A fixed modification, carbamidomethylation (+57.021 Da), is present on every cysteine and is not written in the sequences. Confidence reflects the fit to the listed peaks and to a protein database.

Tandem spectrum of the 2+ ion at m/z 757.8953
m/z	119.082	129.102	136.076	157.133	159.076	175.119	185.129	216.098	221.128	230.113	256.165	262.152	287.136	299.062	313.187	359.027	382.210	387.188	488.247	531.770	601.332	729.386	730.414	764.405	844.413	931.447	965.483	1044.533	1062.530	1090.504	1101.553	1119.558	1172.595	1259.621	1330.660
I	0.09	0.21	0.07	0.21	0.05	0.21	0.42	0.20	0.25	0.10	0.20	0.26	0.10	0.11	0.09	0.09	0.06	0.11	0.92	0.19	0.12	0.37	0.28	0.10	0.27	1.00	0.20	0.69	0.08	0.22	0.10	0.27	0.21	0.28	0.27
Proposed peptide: IAASQLSDQLPESR
Confidence: 0.99
Elemental formula: C63H107N19O24
Mass error: +1.6 ppm
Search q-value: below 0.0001
From protein: TOG domain-containing protein (LOC101248933, A0A3Q7F8F8)
Species: Solanum lycopersicum
Assigned peaks: {"931.45": "y8", "488.25": "y4", "1044.53": "y9", "185.13": "b2", "729.39": "y6", "1259.62": "y11", "1330.66": "y12", "844.41": "y7", "262.15": "y2", "1172.60": "y10", "175.12": "y1", "157.13": "a2", "216.10": "int. SQ", "256.17": "b3", "601.33": "y5", "287.14": "int. ASQ", "230.11": "int. AAS", "159.08": "int. AS"}

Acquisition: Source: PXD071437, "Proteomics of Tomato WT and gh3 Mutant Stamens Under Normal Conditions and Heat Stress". Organism(s): Solanum lycopersicum. Conditions of this sample: strain: Micro-Tom; material: stamens from 10 mm floral buds. Proteins were proteolysed with trypsin. The experiment used Q Exactive as its mass spectrometer.